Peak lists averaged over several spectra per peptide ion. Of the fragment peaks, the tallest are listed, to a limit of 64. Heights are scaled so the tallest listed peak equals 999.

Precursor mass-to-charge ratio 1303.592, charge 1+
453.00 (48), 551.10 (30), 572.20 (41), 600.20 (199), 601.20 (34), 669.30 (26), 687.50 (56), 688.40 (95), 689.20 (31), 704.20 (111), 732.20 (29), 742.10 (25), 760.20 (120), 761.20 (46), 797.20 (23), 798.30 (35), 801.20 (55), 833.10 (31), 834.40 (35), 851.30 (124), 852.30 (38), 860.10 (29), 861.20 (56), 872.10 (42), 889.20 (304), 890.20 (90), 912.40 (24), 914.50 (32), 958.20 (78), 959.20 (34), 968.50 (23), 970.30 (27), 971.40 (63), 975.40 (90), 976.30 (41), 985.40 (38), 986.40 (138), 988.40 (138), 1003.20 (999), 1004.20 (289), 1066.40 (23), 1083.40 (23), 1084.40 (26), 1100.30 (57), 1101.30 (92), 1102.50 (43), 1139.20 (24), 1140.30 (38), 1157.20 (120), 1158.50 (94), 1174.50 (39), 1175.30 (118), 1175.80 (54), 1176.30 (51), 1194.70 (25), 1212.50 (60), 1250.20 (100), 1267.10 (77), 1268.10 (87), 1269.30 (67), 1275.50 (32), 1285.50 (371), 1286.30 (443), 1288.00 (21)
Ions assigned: 704.20 is y6, 851.30 is y7 +F, 988.40 is y8 +H, 1101.30 is y9 +L, 600.20 is b5, 760.20 is b6 +C(+57.02), 889.20 is b7 +E, 1003.20 is b8 +N, 1157.20 is b10 +PG, 975.40 is a8, 1285.50 is parent-H2O, 601.20 is b5 13C, 761.20 is b6 13C, 852.30 is y7 13C, 890.20 is b7 13C, 1004.20 is b8 13C, 1102.50 is y9 13C
Best match: AMLHFC(+57.02)ENPGK, confident
Mods: carbamidomethylation on C6 | Calculated monoisotopic mass: 1302.5849 Da | Matched intensity: 55% | Order taken from the database: A1-M2, P9-G10

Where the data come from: The specimen is from Escherichia coli. The technique used to fragment the peptides was CID. Fragment m/z values are accurate only to about 0.5.